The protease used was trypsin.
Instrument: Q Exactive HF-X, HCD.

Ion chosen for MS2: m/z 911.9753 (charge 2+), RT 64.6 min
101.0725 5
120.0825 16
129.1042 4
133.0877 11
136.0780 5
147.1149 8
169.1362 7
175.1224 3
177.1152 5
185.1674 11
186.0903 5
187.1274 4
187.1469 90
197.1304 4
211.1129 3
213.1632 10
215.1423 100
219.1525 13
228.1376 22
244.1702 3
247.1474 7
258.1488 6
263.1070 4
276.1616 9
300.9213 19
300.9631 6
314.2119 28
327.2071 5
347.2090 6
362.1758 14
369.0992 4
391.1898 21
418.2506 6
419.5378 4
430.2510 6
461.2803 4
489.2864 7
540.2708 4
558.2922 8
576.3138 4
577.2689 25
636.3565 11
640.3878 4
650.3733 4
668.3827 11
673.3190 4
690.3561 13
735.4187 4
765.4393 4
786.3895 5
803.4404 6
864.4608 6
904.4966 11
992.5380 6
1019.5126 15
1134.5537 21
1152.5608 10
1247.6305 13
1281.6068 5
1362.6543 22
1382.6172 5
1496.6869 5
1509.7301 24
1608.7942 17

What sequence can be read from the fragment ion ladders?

Given a precursor m/z of 911.9753 and a charge of 2+, the neutral mass equals 1821.936 Da.

y series, read from the C-terminus, starting from water plus a proton (19.018):
y1 147.1149: +128.0971 = K
y2 276.1616: +129.0467 = E
y3 391.1898: +115.0282 = D
y4 577.2689: +186.0791 = W
y5 690.3561: +113.0872 = L/I
y6 803.4404: +113.0843 = L/I
y7 904.4966: +101.0562 = T
y8 1019.5126: +115.0160 = D
y9 1134.5537: +115.0411 = D
y10 1247.6305: +113.0768 = L/I
y11 1362.6543: +115.0238 = D
y12 1509.7301: +147.0758 = F
y13 1608.7942: +99.0641 = V
Beyond the last y ion, up to the whole peptide (MH+): 214.15 = a mass that would fit L/I + T

b series (read from the N-terminus; start 1.007, a proton):
b2 215.1423: +214.1350 = a mass that would fit L/I + T
b3 314.2119: +99.0696 = V
b4 461.2803: +147.0684 = F
b5 576.3138: +115.0335 = D

These steps get as far as <214.1350>VFDLDDTLLWDEK, leaving the gaps open. Each L may be isoleucine.

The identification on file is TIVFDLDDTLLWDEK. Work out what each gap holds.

- TI: calculated 214.132, observed 214.1350
The peptide's calculated mass is 1821.904 Da.

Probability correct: 0.99
Peak identities: 120.0825 is imm. F, 129.1042 is y1-H2O+, 147.1149 is y1+, 185.1674 is int(IV-CO), 187.1469 is a2+, 197.1304 is b2-H2O+, 213.1632 is int(IV), 215.1423 is b2+, 219.1525 is int(VF-CO), 247.1474 is int(VF), 258.1488 is y2-H2O+, 263.1070 is int(FD), 276.1616 is y2+, 314.2119 is b3+, 362.1758 is int(VFD), 391.1898 is y3+, 461.2803 is b4+, 558.2922 is b5-H2O+, 576.3138 is b5+, 577.2689 is y4+, 673.3190 is y5-NH3+, 690.3561 is y5+, 803.4404 is y6+, 904.4966 is y7+, 1019.5126 is y8+, 1134.5537 is y9+, 1247.6305 is y10+, 1362.6543 is y11+, 1509.7301 is y12+, 1608.7942 is y13+